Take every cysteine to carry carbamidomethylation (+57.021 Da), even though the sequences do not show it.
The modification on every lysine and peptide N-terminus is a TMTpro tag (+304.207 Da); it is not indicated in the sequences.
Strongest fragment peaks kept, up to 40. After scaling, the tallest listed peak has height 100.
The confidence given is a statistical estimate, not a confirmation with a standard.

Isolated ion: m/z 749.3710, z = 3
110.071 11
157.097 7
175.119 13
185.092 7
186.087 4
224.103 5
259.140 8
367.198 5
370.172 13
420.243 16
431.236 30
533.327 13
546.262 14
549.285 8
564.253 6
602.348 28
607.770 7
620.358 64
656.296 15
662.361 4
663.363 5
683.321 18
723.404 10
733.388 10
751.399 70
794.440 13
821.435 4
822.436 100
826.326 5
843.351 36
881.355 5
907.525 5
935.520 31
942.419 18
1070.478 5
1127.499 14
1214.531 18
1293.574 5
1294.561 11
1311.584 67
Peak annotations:
  175.119 y1
  431.236 y3
  546.262 y4
  683.321 y5
  843.351 y6
  942.419 y7
  1070.478 y8
  1127.499 y9
  564.253 y9(2+)
  1214.531 y10
  607.770 y10(2+)
  1311.584 y11
  656.296 y11(2+)
  420.243 b1
  533.327 b2
  620.358 b3
  751.399 b4
  822.436 b5
  935.520 b6
  826.326 y6-NH3
  1293.574 y11-H2O
  1294.561 y11-NH3
  602.348 b3-H2O
  733.388 b4-H2O
  723.404 a4
  794.440 a5
  907.525 a6
  157.097 internal-PS-CO
  185.092 internal-PS
  186.087 internal-GQ
  370.172 internal-PSGQ
  110.071 imm. H
What it could be:
  DLSMALPSGQVCHDQQR | 99%
PTMs: only the fixed ones
Calculated monoisotopic mass: 2245.0904 Da
Precursor error: +0.3 ppm
Bonds covered: 15 of 16
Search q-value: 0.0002

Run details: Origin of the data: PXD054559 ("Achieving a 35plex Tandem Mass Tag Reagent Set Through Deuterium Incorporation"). Origin (species): Homo sapiens. Experimental condition: material: cells. Protein cleavage by trypsin. How were the ions fragmented? By HCD.